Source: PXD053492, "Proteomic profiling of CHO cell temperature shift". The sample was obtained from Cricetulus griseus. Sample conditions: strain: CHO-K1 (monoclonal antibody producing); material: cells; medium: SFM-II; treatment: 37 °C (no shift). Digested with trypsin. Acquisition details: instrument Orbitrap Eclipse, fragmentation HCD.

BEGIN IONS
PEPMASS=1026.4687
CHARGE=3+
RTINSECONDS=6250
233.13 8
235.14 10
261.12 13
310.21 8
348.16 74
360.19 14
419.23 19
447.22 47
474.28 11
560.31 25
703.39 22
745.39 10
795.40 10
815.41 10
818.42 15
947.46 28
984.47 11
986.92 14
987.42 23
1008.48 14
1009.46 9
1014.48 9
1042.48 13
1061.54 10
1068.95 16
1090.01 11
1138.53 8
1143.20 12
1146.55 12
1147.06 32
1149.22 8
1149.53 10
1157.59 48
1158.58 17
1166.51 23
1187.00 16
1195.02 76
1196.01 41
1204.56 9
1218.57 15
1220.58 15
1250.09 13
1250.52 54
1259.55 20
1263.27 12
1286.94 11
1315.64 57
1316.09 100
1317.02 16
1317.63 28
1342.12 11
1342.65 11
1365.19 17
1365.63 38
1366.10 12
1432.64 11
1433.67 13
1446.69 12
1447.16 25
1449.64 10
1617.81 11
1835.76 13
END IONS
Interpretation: SPYVLQ[Deamidated]GPVYHENC[Carbamidomethyl]DC[Carbamidomethyl]PLEDSAAWLR
Posterior probability: 0.55
Also possible: SPYVLQGPVYHENC[Carbamidomethyl]DC[Carbamidomethyl]PLEDSAAWLR at M+1 (confidence 0.35)
Peak labels (first sequence): 233.13 [internal PY-CO], 261.12 [internal PY], 348.16 [b3], 360.19 [internal PYV], 419.23 [a4], 447.22 [b4], 474.28 [y3], 560.31 [b5], 703.39 [y6], 818.42 [y7], 947.46 [y8], 986.92 [y16++], 987.42 [y16++ 13C], 1157.59 [y10], 1166.51 [y19++], 1195.02 [y20++], 1250.52 [y21-H2O++], 1259.55 [y21++], 1316.09 [y22++], 1317.63 [y11], 1365.63 [y23++], 1432.64 [y12], 1447.16 [y24++], 1835.76 [y15]